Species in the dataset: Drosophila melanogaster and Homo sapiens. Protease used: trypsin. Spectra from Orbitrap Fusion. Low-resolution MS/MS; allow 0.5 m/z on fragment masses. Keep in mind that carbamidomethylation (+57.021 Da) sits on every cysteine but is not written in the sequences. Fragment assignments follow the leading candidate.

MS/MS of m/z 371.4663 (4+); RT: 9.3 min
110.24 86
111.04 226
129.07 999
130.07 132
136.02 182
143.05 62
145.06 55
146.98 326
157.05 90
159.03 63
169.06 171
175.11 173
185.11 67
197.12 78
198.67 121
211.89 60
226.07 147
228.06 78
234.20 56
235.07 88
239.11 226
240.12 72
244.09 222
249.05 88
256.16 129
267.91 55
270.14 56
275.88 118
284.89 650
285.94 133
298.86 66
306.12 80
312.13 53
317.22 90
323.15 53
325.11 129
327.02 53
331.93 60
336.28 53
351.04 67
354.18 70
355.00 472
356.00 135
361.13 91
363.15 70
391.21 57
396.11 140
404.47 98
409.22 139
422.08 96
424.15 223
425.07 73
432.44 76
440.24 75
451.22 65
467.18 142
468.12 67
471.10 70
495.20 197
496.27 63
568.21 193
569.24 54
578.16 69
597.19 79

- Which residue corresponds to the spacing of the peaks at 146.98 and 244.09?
  Here the gap is 97.11, a match for proline (P) with its residue mass of 97.05.

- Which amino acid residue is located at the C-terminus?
  Lysine, symbol K.

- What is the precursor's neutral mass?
  1481.836 Da [(m/z − 1.00728) × 4].

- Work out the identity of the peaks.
  y1-H2O or b2++ 129.07
y5++ 284.89
y1 146.98
b4 424.15
y2 244.09
b5 495.20
y5 or a6 568.21
y2-H2O 226.07
a5 467.18
b2 256.16
a3 325.11
a2 228.06
b4 M+1 425.07
y3-H2O 354.18
b5 M+1 496.27

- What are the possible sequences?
  VRPAATM(+15.99)TAPVKPK 99%

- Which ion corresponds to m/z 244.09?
  The signal at m/z 244.09 corresponds to y2, namely the last 2 residues (PK), charge 1+.